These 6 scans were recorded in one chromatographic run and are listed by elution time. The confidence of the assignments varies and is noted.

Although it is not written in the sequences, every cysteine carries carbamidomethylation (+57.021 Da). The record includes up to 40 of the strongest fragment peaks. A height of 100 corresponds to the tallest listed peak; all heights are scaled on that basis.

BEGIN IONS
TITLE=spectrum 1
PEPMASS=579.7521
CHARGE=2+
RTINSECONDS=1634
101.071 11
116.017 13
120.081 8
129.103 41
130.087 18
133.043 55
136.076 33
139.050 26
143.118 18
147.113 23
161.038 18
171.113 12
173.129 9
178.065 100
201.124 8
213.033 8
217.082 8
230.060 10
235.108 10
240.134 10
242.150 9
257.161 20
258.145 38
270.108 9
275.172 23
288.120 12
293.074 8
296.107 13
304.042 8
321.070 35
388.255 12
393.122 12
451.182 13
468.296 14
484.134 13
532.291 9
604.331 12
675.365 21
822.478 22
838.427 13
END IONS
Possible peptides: {"CCYATDIQK": "99%"}
Stretches of unproven order: T5-D6
Fragment matches:
101.071	Q immonium
129.103	y1-18
130.087	y1-17
133.043	a1
136.076	Y immonium
147.113	y1
217.082	int(TD)
235.108	int(YA)
242.150	int(IQ)
257.161	y2-18
258.145	y2-17
270.108	int(ATD-18)
275.172	y2
288.120	int(ATD)
293.074	a2
321.070	b2
388.255	y3
451.182	int(YATD)
484.134	b3
604.331	y5
675.365	y6
838.427	y7

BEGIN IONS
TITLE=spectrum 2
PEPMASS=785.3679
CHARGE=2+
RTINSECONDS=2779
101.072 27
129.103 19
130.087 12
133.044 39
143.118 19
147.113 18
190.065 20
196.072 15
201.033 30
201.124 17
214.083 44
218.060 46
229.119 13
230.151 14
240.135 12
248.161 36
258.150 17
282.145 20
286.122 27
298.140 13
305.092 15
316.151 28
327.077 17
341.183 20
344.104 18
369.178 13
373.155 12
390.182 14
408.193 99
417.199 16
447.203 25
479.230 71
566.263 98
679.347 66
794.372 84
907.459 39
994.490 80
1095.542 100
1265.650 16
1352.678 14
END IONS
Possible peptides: {"GCSGLTSIDLSACTK": "99%"}
Stretches of unproven order: G1-C2, G4-L5
Fragment matches:
129.103	y1-18
130.087	y1-17
133.044	C(cam) immonium
147.113	y1
190.065	a2
201.124	int(SI)
218.060	b2
229.119	int(ID)
230.151	y2-18
248.161	y2
298.140	int(SID-18)
305.092	b3
316.151	int(SID)
344.104	b4-18
390.182	y3-18
408.193	y3
417.199	int(TSID)
479.230	y4
566.263	y5
679.347	y6
794.372	y7
907.459	y8
994.490	y9
1095.542	y10
1265.650	y12
1352.678	y13

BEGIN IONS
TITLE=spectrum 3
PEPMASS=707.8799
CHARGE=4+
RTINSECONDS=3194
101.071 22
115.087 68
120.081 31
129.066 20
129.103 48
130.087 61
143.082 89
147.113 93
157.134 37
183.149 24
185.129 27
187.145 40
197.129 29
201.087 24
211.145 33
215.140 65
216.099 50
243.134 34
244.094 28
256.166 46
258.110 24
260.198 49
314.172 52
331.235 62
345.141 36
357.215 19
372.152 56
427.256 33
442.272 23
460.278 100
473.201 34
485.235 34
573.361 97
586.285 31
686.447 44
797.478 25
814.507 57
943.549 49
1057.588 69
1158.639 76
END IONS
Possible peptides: {"RAFQLATINDPILEENDGKVVSTAAR": "40%"}
Fragment matches:
101.071	Q immonium
120.081	F immonium
243.134	b4-18^2
Apparently also in the isolation window: AALTNEQIIEAIK/2 at m/z 707.40, with b2 143.082, y1 147.113, b3 256.166, y2 260.198, y3 331.235, b4 357.215, y4 460.278, y5 573.361, y6 686.447, y7 814.507, y8 943.549, y9 1057.588, y10 1158.639

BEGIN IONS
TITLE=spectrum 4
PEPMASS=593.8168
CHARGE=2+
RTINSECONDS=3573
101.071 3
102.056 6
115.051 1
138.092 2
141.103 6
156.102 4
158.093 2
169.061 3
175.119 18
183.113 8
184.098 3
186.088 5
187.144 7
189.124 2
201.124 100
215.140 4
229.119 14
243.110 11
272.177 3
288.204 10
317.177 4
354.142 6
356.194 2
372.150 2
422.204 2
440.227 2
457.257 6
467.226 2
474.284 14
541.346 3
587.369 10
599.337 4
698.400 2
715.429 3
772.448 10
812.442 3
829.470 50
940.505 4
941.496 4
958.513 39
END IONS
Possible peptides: {"DLEGGQLWLR": "99%"}
From protein: Lipoprotein (FUT82_13800, A0A0B7GT51)
Protein positions: 75-84
Stretches of unproven order: D1-L2
Fragment matches:
101.071	Q immonium
102.056	E immonium
115.051	int(GG)
158.093	y1-17
175.119	y1
186.088	int(GQ)
201.124	a2
229.119	b2
243.110	int(GGQ)
288.204	y2
356.194	int(GGQL)
372.150	int(EGGQ)
457.257	y3-17
474.284	y3
587.369	y4
698.400	y5-17
715.429	y5
772.448	y6
812.442	y7-17
829.470	y7
940.505	y8-18
958.513	y8

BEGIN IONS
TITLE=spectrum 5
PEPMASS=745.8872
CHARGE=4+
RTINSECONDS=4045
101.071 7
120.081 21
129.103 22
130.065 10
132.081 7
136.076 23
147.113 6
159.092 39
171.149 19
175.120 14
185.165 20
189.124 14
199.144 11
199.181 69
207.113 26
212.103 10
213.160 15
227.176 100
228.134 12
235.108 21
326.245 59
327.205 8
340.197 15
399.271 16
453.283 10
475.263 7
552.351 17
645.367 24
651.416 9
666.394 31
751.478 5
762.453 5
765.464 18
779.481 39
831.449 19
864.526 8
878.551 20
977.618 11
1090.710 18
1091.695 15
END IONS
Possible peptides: {"VIYDKAVLNTARDFADEDIWGIQTAR": "60%"}
Fragment matches:
101.071	Q immonium
120.081	F immonium
136.076	Y immonium
159.092	W immonium
175.120	y1
185.165	a2
213.160	b2
327.205	int(VLN)
475.263	y4
645.367	y6
831.449	y7

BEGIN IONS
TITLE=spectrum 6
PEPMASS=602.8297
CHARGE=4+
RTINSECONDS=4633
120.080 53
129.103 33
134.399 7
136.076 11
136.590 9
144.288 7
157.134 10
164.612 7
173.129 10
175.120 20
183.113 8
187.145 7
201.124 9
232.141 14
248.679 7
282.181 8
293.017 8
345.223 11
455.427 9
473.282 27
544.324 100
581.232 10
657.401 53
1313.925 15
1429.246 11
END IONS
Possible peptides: {"KMLSYETLDKNVESIIAQLGR": "90%"}
From protein: Tyrosine--tRNA ligase (tyrS, A0A0B7H1I0)
Protein positions: 88-108
Stretches of unproven order: K1-I15
Fragment matches:
136.076	Y immonium
173.129	int(LS-28)
175.120	y1
183.113	int(LS-18)
201.124	int(LS)
232.141	y2
345.223	y3
473.282	y4
544.324	y5
657.401	y6

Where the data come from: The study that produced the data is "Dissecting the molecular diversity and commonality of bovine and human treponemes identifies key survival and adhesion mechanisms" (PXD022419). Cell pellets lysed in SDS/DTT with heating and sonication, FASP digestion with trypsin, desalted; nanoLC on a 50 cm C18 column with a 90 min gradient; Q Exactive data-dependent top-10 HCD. The sample: material: cell pellet. Enzyme: trypsin. The instrument was Q Exactive.